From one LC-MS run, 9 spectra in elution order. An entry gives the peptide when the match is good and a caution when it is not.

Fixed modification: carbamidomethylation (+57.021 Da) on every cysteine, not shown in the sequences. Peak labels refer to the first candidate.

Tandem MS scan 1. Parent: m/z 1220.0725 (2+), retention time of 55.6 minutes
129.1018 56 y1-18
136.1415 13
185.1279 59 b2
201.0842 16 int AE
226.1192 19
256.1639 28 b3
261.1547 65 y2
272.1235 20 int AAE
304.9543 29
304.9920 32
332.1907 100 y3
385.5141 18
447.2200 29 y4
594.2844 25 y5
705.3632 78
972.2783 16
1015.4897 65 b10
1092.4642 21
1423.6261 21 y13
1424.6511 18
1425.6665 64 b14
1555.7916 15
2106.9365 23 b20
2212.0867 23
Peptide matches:
- LAAEAGNMTRPPTDASFNFDANK via the M+1 peak (90%)
Modified residues: none
Protein: Dystrobrevin beta (Dtnb, O70585)

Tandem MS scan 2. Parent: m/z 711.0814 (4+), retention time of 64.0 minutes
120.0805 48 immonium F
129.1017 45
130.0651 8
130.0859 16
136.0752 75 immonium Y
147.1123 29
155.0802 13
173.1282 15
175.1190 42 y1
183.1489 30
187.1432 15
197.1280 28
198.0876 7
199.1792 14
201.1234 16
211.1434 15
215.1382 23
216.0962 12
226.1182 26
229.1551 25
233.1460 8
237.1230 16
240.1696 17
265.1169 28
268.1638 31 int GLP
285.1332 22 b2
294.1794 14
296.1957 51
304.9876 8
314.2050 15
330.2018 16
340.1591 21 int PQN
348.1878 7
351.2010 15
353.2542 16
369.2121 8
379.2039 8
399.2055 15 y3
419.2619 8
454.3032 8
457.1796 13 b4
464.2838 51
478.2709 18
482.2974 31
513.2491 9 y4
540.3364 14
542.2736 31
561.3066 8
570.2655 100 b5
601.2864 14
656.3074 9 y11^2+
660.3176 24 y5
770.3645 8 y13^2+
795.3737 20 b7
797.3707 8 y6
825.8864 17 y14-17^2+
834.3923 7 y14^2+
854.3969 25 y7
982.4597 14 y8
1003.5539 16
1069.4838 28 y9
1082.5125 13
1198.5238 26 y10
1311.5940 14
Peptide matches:
- HFDGLPQNTYQDLLESQGHFNSHR via the M+1 peak (99%)
Modified residues: none
Protein: Meiosis-specific coiled-coil domain-containing protein MEIOC (Meioc, A2AG06)

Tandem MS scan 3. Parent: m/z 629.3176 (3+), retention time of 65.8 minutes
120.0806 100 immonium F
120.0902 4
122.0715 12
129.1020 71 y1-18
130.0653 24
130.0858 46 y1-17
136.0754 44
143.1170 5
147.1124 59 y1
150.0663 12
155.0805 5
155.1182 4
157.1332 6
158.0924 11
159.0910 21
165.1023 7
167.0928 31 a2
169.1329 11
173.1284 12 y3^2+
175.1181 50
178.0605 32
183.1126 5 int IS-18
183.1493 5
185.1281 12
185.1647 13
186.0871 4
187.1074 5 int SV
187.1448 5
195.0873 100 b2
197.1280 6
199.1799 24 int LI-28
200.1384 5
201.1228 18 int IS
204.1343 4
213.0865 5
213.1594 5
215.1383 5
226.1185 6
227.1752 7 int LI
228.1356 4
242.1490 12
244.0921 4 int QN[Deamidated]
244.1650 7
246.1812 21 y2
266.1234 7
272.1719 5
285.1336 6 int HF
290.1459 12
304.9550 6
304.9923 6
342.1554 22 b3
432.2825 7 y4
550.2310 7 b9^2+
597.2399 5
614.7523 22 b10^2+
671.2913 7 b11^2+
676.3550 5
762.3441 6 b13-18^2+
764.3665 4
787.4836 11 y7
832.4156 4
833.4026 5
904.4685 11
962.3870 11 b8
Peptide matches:
- GHFQN[Deamidated]TEFHELISVVK (95%)
Modified residues: deamidation on N5
Protein: Serine hydrolase RBBP9 (Rbbp9, O88851)

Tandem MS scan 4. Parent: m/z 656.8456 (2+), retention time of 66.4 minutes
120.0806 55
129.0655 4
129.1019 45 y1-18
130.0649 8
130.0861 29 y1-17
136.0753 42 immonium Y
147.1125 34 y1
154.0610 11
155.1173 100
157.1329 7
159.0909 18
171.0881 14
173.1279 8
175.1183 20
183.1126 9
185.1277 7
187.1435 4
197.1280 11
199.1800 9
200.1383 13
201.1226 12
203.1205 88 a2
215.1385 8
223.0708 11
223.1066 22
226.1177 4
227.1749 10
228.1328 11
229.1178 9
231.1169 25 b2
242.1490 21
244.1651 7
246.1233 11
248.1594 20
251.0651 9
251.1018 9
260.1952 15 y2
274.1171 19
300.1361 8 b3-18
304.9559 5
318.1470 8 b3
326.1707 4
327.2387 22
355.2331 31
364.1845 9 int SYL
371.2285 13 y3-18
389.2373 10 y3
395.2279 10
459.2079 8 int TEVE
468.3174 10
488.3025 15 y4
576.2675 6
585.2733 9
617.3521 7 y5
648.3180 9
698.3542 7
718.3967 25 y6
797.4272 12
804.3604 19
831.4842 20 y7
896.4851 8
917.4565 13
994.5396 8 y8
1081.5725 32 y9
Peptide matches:
- VMSYLTEVELK via the M+1 peak (99%)
Modified residues: none
Protein: Wee1-like protein kinase (Wee1, P47810)

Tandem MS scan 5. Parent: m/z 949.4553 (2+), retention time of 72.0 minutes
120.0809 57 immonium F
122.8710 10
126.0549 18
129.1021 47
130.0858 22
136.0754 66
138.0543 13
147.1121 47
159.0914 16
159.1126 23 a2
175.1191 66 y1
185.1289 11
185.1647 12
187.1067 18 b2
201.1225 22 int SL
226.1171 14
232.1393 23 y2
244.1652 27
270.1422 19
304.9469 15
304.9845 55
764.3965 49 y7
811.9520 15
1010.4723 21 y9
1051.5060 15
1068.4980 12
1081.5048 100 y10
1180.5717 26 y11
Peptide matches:
- SVSENSLVAMDFSGQIGR via the M+1 peak (90%)
Modified residues: none
Protein: Growth factor receptor-bound protein 10 (Grb10, Q60760)

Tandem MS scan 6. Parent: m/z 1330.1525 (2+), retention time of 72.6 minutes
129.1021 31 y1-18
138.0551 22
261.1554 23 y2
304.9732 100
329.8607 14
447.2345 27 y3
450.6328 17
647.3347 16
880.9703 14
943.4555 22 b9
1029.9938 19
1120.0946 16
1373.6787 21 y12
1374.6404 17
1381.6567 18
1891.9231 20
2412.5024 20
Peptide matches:
- KAAGQQDLMINNPLSQDEGSLWNK via the M+2 peak (60%)

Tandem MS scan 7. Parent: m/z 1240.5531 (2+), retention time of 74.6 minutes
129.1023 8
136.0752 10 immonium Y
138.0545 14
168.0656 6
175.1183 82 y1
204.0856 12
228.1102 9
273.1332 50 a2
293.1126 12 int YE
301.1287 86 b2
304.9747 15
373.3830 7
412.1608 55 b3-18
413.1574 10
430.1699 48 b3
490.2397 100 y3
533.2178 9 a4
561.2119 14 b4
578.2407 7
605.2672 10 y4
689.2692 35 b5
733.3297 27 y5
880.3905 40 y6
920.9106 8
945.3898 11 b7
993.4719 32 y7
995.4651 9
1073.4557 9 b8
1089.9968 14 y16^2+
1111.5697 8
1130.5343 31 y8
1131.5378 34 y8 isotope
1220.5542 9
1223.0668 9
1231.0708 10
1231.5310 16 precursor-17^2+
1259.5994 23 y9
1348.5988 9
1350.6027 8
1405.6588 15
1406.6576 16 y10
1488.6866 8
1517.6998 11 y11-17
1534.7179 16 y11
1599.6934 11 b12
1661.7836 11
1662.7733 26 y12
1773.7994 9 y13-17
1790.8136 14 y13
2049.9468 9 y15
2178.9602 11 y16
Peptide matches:
- HYEMQQQQFQ[Deamidated]HLFQDWER via the M+1 peak (70%)
- HYEMQQQQ[Deamidated]FQHLFQDWER via the M+1 peak (15%)
Protein: YLP motif-containing protein 1 (Ylpm1, Q9R0I7)

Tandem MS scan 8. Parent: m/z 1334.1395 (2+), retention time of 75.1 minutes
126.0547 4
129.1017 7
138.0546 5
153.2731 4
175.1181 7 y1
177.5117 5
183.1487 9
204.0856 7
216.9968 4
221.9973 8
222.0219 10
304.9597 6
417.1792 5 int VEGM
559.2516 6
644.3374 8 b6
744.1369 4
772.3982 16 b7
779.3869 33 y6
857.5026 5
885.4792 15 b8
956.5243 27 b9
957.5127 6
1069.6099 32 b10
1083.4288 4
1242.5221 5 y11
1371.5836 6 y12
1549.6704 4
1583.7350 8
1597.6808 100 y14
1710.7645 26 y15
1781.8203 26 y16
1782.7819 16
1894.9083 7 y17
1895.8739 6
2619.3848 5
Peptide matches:
- KVVEGMQLALPEESSSSDSMWLSR via the M+1 peak (90%)
Modified residues: none
Protein: Cohesin subunit SA-2 (Stag2, O35638)

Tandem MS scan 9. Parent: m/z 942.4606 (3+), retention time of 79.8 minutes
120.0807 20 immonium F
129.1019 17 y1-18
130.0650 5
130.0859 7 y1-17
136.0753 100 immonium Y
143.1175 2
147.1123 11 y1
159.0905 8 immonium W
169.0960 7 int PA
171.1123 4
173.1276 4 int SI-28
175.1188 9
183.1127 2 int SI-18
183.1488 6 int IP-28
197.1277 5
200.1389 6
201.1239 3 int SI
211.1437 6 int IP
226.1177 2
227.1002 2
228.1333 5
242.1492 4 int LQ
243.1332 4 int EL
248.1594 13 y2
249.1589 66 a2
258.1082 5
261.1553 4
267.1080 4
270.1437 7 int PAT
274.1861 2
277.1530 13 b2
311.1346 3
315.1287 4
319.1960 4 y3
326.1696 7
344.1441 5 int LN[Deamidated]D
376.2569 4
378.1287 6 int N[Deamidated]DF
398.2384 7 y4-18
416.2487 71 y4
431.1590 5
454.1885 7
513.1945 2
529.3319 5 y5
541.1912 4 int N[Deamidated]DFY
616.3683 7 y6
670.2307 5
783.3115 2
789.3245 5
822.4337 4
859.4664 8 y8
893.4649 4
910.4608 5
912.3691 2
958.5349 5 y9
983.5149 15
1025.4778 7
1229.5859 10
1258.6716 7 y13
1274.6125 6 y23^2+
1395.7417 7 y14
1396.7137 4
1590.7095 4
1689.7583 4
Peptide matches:
- YLN[Deamidated]DFYELELQHGSGVVGWSIPATK via the M+1 peak (75%)
- YLNDFYELELQ[Deamidated]HGSGVVGWSIPATK via the M+1 peak (15%)
Protein: Host cell factor 2 (Hcfc2, Q9D968)

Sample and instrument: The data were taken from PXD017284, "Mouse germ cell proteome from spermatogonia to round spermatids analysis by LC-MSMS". Sample origin: Mus musculus. Sample details: material: male germ cells; fraction: fraction 3. The protease used was trypsin. Note that the data were acquired on Q Exactive HF with HCD fragmentation.